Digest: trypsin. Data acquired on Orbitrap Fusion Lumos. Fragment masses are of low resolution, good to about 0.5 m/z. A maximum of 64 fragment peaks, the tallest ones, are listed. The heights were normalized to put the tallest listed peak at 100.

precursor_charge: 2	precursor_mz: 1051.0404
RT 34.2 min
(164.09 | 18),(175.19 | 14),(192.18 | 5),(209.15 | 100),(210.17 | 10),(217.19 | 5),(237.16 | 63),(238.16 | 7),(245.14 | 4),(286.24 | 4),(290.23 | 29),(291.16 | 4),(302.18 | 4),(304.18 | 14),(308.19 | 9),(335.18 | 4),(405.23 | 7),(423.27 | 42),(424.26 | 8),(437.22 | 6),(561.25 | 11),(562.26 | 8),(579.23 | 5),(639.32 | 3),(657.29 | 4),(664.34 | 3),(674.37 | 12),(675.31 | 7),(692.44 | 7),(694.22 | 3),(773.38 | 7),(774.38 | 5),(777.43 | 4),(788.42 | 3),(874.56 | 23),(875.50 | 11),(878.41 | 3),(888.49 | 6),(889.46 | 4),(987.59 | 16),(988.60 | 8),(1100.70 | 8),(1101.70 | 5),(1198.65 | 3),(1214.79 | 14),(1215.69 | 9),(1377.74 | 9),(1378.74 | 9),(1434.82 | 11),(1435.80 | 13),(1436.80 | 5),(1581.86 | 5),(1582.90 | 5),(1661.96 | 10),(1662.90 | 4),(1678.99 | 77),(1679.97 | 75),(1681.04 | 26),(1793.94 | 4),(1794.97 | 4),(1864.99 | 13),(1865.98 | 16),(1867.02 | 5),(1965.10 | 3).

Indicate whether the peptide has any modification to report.
No, nothing to report.

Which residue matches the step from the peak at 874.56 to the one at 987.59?
Measured gap 113.03 versus residue mass 113.08: a match to leucine or isoleucine (L/I).

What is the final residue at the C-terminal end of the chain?
Arginine, written R.

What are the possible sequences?
HVADPFGYNLLTVLGAEER [0.99]

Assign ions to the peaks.
* 175.19 = y1
* 304.18 = y2
* 561.25 = y5
* 674.37 = y6
* 773.38 = y7
* 874.56 = y8
* 987.59 = y9
* 1100.70 = y10
* 1214.79 = y11
* 1377.74 = y12
* 1434.82 = y13
* 1581.86 = y14
* 1678.99 = y15
* 1793.94 = y16
* 1864.99 = y17
* 237.16 = b2
* 308.19 = b3
* 423.27 = b4
* 286.24 = y2-H2O
* 657.29 = y6-NH3
* 1661.96 = y15-NH3
* 888.49 = y16-H2O²⁺
* 290.23 = b3-H2O
* 405.23 = b4-H2O
* 209.15 = a2
* 639.32 = a6
* 424.26 = b4 13C
* 875.50 = y8 13C
* 988.60 = y9 13C
* 1101.70 = y10 13C
* 1215.69 = y11 13C
* 1378.74 = y12 13C
* 1582.90 = y14 13C
* 1662.90 = y15-NH3 13C
* 1679.97 = y15 13C
* 1794.97 = y16 13C
* 1865.98 = y17 13C